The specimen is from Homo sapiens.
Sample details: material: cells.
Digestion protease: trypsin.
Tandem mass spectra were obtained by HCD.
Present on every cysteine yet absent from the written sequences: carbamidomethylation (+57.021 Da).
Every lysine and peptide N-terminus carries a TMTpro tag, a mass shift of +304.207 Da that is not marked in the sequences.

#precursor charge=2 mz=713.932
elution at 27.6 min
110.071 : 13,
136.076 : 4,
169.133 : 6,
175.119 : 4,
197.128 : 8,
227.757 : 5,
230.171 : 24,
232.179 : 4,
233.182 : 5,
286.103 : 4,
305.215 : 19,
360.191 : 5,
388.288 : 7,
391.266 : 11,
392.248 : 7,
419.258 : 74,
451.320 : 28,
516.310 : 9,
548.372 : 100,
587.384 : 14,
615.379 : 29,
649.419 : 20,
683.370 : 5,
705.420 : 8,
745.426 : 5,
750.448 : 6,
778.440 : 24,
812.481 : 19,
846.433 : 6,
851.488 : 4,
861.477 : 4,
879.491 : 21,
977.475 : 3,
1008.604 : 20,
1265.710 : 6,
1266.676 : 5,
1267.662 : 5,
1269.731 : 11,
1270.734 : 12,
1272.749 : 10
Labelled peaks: 548.37 (y2+) | 419.26 (b1+) | 615.38 (b3+) | 451.32 (y1+) | 778.44 (b4+) | 879.49 (b5+) | 649.42 (y3+) | 1008.60 (y6+) | 812.48 (y4+) | 305.22 (tag ion) | 587.38 (a3+) | 391.27 (a1+) | 516.31 (b2+) | 705.42 (precursor-NH3++) | 197.13 (PV internal) | 169.13 (PV-CO internal) | 750.45 (a4+) | 360.19 (PVY internal) | 861.48 (b5-H2O+) | 851.49 (a5+) | 136.08 (immonium Y)
Sequence: NPVYTPK, probability 99%
PTMs: only the fixed ones | Bonds covered: 6 of 6 | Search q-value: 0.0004 | Protein: Ectonucleotide pyrophosphatase/phosphodiesterase family member 1 (ENPP1, P22413) | Location: 597-603 | Neutral mass: 1425.849 Da | Residues the ladder does not order: none